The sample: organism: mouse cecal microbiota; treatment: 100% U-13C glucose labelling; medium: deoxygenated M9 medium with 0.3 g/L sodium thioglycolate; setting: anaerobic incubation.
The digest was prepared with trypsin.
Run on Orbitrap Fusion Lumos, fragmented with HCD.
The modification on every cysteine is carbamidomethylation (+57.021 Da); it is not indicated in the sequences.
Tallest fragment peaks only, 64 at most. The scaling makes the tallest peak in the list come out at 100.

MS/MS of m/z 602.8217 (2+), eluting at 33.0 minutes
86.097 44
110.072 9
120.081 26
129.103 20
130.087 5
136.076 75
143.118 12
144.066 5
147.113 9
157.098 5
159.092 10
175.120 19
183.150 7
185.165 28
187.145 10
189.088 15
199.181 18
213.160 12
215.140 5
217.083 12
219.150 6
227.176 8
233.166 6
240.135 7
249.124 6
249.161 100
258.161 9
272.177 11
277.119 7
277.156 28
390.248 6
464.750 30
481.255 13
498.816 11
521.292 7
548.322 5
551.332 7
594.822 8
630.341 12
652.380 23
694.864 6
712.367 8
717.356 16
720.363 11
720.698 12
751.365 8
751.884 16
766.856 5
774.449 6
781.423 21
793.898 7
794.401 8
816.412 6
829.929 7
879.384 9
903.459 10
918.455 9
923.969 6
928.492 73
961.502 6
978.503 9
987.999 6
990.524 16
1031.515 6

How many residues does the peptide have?
The peptide has 9 residues.

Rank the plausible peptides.
YIFETTFKR
Match confidence: very strong
Next best: nothing close

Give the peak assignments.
{"y1+": 175.120, "y4+": 551.332, "y5+": 652.380, "y6+": 781.423, "y7+": 928.492, "y7++": 464.750, "y8++": 521.292, "b2+": 277.156, "a2+": 249.161, "internal TF": 249.124, "internal FE": 277.119, "immonium L/I": 86.097, "immonium F": 120.081, "immonium Y": 136.076}

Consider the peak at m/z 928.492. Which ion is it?
The ion y7+ accounts for m/z 928.492: the last 7 residues (FETTFKR), charge 1+.

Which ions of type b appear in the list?
b2.

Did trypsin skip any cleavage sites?
1 in total, after K8.